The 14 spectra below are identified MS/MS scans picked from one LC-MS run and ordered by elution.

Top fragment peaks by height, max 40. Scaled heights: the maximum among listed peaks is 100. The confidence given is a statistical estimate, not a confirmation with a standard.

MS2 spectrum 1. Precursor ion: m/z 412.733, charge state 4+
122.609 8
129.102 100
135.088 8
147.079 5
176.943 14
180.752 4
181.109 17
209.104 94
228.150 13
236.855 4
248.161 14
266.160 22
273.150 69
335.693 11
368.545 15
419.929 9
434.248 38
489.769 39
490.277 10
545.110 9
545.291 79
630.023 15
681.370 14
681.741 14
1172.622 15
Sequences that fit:
- HAPVHKPAHKPAETK, probability 0.90
Molecular formula: C74H118N24O19; Matched intensity: 78%; Protein match: Tryptophan 2-monooxygenase (PP_4983, Q88D45); Precursor neutral mass: 1646.903 Da
Assigned peaks:
ion	m/z
y1-H2O	129.102
a2	181.109
b2	209.104
y2	248.161
int. HK	266.160
y5++	273.150
b6++	335.693
b10+++	368.545
int. HKPA	434.248
y9++	489.769
y5	545.291

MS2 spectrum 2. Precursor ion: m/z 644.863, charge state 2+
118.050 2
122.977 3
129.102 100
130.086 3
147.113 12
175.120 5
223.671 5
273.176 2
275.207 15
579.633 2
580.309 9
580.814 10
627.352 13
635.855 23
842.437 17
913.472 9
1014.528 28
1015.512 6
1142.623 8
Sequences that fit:
- VLGRSEAEATKK, probability 0.90
Molecular formula: C54H97N17O19; Matched intensity: 79%; Protein match: Glutamate / aspartate ABC transporter-ATP binding subunit (gltL, Q88NY5); Precursor neutral mass: 1287.711 Da
Assigned peaks:
ion	m/z
y1-H2O	129.102
y1-NH3	130.086
y1	147.113
y2	275.207
prec-H2O++	635.855
b8	842.437
b9	913.472
b10	1014.528
b11	1142.623

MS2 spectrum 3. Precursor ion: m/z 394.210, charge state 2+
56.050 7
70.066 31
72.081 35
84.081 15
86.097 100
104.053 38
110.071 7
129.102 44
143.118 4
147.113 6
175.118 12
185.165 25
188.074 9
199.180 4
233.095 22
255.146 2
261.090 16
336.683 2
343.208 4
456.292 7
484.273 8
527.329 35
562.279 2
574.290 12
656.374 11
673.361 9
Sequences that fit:
- MEALAPR, probability 0.99
Molecular formula: C33H58N10O10S; Matched intensity: 60%; Protein match: DNA-binding transcriptional repressor (csiR, Q88IU1); Precursor neutral mass: 786.405 Da
Assigned peaks:
ion	m/z
immonium P	70.066
immonium L/I	86.097
immonium M	104.053
y1	175.118
a2	233.095
y2-NH3	255.146
b2	261.090
y3	343.208
y4	456.292
y5	527.329
y6	656.374

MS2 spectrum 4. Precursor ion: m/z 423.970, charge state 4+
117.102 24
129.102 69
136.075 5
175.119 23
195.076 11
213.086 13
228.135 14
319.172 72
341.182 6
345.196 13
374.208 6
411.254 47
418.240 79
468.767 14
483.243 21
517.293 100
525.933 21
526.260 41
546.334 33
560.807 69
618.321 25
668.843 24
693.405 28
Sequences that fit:
- VQETDSPDKFKVSGR, probability 0.99
Molecular formula: C72H117N21O26; Matched intensity: 75%; Protein match: Large ribosomal subunit assembly factor BipA (typA, Q88CY5); Precursor neutral mass: 1691.851 Da
Assigned peaks:
ion	m/z
y1	175.119
int. PD	213.086
b2	228.135
y3	319.172
int. PDK	341.182
y9+++	345.196
y10+++	374.208
y7++	411.254
y4	418.240
y8++	468.767
y9++	517.293
y5	546.334
y10++	560.807
y11++	618.321
y12++	668.843
y6	693.405

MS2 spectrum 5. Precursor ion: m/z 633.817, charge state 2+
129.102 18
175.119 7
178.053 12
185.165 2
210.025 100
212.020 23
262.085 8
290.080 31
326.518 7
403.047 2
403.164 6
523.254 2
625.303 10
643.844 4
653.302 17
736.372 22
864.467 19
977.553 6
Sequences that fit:
- C[Carbamidomethyl]EIKNVNSFR, probability 0.99
Molecular formula: C53H87N17O17S; Matched intensity: 37%; Protein match: Aspartyl/glutamyl-tRNA(Asn/Gln) amidotransferase subunit B (gatB, Q88PC0); Precursor neutral mass: 1265.619 Da
Assigned peaks:
ion	m/z
y1	175.119
a2	262.085
b2	290.080
b3	403.164
prec-NH3++	625.303
y6	736.372
y7	864.467
y8	977.553

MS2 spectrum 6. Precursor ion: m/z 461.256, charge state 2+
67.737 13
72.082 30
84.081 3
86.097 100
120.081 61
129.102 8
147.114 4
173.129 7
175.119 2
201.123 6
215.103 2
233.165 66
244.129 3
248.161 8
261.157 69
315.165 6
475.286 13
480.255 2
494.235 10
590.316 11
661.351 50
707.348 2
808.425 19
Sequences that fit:
- LFADAGVTK, probability 0.99
Molecular formula: C42H68N10O13; Matched intensity: 92%; Protein match: Xanthine phosphoribosyltransferase (xpt, Q88CB6); Precursor neutral mass: 920.497 Da
Assigned peaks:
ion	m/z
immonium V	72.082
immonium K-NH3	84.081
immonium L/I	86.097
immonium F	120.081
y1-H2O	129.102
y1	147.114
int. VT-CO	173.129
int. VT	201.123
a2	233.165
y2	248.161
b2	261.157
y5	475.286
y6	590.316
y7	661.351
y8	808.425

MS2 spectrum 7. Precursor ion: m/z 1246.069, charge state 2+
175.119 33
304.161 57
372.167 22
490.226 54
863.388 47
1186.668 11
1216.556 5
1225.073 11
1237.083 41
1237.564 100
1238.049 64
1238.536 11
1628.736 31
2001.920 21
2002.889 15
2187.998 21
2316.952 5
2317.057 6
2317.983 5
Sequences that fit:
- YAHVTFFFSGGREEPFEGEER, probability 0.90
Molecular formula: C114H155N29O35; Matched intensity: 80%; Protein match: 2,3-bisphosphoglycerate-independent phosphoglycerate mutase (gpmI, Q88CX4); Precursor neutral mass: 2490.123 Da
Assigned peaks:
ion	m/z
y1	175.119
y2	304.161
b3	372.167
y4	490.226
y7	863.388
prec-H2O++	1237.083
prec-NH3++	1237.564
b14	1628.736
b17	2001.920
y17-H2O	2002.889
b19	2187.998
b20	2317.057

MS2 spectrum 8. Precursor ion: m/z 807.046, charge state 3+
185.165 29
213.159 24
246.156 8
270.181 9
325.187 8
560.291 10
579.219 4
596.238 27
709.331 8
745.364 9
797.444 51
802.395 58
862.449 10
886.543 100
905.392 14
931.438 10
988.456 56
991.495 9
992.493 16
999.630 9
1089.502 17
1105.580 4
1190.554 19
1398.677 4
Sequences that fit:
- VIGMGC[Carbamidomethyl]WTPVQTTGEGGQWQAR, probability 0.99
Molecular formula: C104H159N31O32S2; Matched intensity: 54%; Protein match: UDP-N-acetylmuramate--L-alanyl-gamma-D-glutamyl-meso-2,6-diaminoheptandioate ligase (mpl, Q88QE7); Precursor neutral mass: 2418.116 Da
Assigned peaks:
ion	m/z
a2	185.165
b2	213.159
y2	246.156
b3	270.181
int. PVQ	325.187
y4	560.291
y13++	709.331
y6	745.364
y7	802.395
b8	905.392
y8	931.438
y9	988.456
y10	1089.502
y11	1190.554

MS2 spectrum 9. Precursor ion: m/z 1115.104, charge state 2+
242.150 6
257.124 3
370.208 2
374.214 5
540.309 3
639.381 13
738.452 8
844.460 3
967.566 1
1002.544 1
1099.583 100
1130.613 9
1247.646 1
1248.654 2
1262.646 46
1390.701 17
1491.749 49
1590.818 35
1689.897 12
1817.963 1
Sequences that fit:
- GILQQVVTQYPGTSAAQLAQR, probability 0.99
Molecular formula: C97H161N29O31; Matched intensity: 99%; Protein match: Cell division coordinator CpoB (cpoB, P0A130); Precursor neutral mass: 2228.193 Da
Assigned peaks:
ion	m/z
int. LQ	242.150
int. QQ	257.124
int. LQQ	370.208
y3	374.214
b5	540.309
b6	639.381
b7	738.452
y8	844.460
b9	967.566
y10	1002.544
y11	1099.583
b10	1130.613
y12	1262.646
y13	1390.701
y14	1491.749
y15	1590.818
y16	1689.897
y17	1817.963

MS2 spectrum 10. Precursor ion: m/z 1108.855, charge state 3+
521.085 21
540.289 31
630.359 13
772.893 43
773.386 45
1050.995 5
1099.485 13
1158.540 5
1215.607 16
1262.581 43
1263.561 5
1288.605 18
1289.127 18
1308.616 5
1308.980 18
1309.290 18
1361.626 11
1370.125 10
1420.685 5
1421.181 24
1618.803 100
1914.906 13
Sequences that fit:
- GAENLTYFITDGKPTYYQSNESTNPSLWK, probability 0.90
Molecular formula: C150H218N36O50; Matched intensity: 27%; Protein match: Surface adhesion protein (PP_0168, Q88RG2); Precursor neutral mass: 3323.543 Da
Assigned peaks:
ion	m/z
y5	630.359
y19-NH3++	1099.485
y20++	1158.540
y11	1262.581
y22++	1288.605
y23-NH3++	1361.626
y23++	1370.125
y24++	1420.685
y16	1914.906

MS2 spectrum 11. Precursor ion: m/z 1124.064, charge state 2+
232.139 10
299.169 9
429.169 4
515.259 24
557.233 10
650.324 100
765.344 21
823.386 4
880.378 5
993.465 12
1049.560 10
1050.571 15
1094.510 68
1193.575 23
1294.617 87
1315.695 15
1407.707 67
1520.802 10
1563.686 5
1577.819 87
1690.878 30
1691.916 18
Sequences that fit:
- ANDQQLGLLTVTLDDPTGYGR, probability 0.99
Molecular formula: C96H155N27O35; Matched intensity: 86%; Protein match: Bifunctional protein GlmU (glmU, Q88BX6); Precursor neutral mass: 2246.113 Da
Assigned peaks:
ion	m/z
y2	232.139
int. QLG	299.169
b4	429.169
b5	557.233
y6	650.324
y7	765.344
b8-NH3	823.386
y8	880.378
y9	993.465
y10	1094.510
y11	1193.575
y12	1294.617
y13	1407.707
y14	1520.802
y15	1577.819
y16	1690.878

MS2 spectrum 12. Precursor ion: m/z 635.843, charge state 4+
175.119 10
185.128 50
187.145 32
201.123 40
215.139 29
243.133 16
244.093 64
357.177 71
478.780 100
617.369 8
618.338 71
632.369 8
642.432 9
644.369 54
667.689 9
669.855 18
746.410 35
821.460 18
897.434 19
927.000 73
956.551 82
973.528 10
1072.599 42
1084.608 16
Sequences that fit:
- ALNELFPDWKELGAPLNTEVKR, probability 0.90
Molecular formula: C116H182N30O34; Matched intensity: 71%; Protein match: Electron transfer flavoprotein-ubiquinone oxidoreductase (PP_4203, Q88F95); Precursor neutral mass: 2539.343 Da
Assigned peaks:
ion	m/z
y1	175.119
b2	185.128
int. EL-CO	215.139
int. EL	243.133
int. NE	244.093
int. LNE	357.177
y8++	478.780
y16+++	618.338
y5	632.369
y6	746.410
y16++	927.000
y8	956.551
y10	1084.608

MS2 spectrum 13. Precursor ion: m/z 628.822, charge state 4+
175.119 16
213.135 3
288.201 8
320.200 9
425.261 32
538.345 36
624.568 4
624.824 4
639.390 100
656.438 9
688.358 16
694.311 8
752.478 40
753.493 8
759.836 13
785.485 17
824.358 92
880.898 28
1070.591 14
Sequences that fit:
- C[Carbamidomethyl]KNEEAEAERVAMEILTLHLR, probability 0.90
Molecular formula: C105H178N32O35S2; Matched intensity: 86%; Protein match: ATP-dependent DNA helicase Rep (rep, Q88CB7); Precursor neutral mass: 2511.259 Da
Assigned peaks:
ion	m/z
y1	175.119
y3++	213.135
y2	288.201
y5++	320.200
y3	425.261
y4	538.345
prec-NH3++++	624.568
prec-NH3++++ 13C	624.824
y5	639.390
b12++	694.311
y6	752.478
b13++	759.836
b14++	824.358
b15++	880.898

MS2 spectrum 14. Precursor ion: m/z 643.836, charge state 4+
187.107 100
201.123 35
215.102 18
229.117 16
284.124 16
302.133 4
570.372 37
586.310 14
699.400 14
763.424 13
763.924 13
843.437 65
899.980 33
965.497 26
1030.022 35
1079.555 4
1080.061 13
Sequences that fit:
- DVSLVEMIC[Carbamidomethyl]QLLSNERDPLKGR, probability 0.99
Molecular formula: C108H186N32O36S2; Matched intensity: 97%; Precursor neutral mass: 2571.315 Da
Assigned peaks:
ion	m/z
a2	187.107
int. SL	201.123
b2	215.102
int. VE	229.117
b3-H2O	284.124
b3	302.133
y5	570.372
y10++	586.310
y12++	699.400
y13++	763.424
y13++ 13C	763.924
y14++	843.437
y15++	899.980
y16++	965.497
y17++	1030.022
y18++	1079.555

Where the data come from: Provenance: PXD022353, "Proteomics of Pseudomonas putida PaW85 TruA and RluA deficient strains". The biological material was derived from Pseudomonas putida KT2440. The sample: strain: PaW85 (KT2440 isogenic); material: whole cells; genotype: truA deletion; medium: M9 glucose + casamino acids; time: mid-log phase. Enzymatic digestion was performed using trypsin. Which instrument? LTQ Orbitrap XL.